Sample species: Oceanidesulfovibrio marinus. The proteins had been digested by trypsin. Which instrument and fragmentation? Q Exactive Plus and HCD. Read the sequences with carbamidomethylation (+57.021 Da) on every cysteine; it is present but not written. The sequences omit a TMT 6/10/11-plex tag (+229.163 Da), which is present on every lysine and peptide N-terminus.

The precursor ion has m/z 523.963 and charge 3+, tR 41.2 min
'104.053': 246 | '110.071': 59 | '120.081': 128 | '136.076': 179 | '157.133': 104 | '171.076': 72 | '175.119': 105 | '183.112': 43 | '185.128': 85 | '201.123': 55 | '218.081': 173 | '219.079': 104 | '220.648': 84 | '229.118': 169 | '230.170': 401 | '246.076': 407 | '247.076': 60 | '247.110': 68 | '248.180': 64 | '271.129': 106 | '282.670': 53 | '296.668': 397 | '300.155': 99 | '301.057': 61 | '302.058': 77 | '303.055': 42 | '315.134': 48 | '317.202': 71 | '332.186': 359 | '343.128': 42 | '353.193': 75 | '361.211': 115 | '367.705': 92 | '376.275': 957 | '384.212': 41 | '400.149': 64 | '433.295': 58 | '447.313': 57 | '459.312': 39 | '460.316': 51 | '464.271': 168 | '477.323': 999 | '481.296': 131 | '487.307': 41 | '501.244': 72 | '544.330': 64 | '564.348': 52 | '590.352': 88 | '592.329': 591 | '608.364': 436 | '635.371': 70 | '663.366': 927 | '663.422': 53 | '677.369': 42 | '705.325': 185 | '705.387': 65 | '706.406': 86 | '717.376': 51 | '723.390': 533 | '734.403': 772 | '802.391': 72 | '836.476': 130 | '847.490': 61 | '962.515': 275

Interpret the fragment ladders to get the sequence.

The precursor sits at m/z 523.963 with charge 3+, so the neutral mass is 1568.867 Da.

y series (read from the C-terminus; start 19.018, water plus a proton):
y1 376.275: +357.257 = K(+229.16)
y2 477.323: +101.048 = T
y3 608.364: +131.041 = M
y4 723.390: +115.026 = D
y5 836.476: +113.086 = L/I
From the last y ion to the whole peptide (MH+): 733.40 = unidentified residues

b series, reading in from the N-terminus, initial value a proton (1.007):
b1 317.202: +316.195 = S with the terminal +229.16
b2 464.271: +147.069 = F
b3 592.329: +128.058 = Q
b4 663.366: +71.037 = A
b5 734.403: +71.037 = A
b6 847.490: +113.087 = L/I
b7 962.515: +115.025 = D
What is left from the last b ion to MH+ less water: 589.35 = unidentified residues

So the match is SFQAALDMTK, and its mass works out to 1568.864 Da. These steps cannot tell L from I.

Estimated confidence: 99%
Peak annotations: 104.053 -> immonium M, 120.081 -> immonium F, 157.133 -> int(AL-CO), 185.128 -> int(AL), 201.123 -> int(LD-CO), 219.079 -> int(DM-CO), 229.118 -> int(LD), 230.170 -> cleaved tag, 247.076 -> int(DM), 300.155 -> int(ALD), 317.202 -> b1, 353.193 -> y4-H2O²⁺, 376.275 -> y1, 459.312 -> y2-H2O, 464.271 -> b2, 477.323 -> y2, 590.352 -> y3-H2O, 592.329 -> b3, 608.364 -> y3, 635.371 -> a4, 663.366 -> b4, 706.406 -> a5, 717.376 -> b5-NH3, 723.390 -> y4, 734.403 -> b5, 836.476 -> y5, 847.490 -> b6, 962.515 -> b7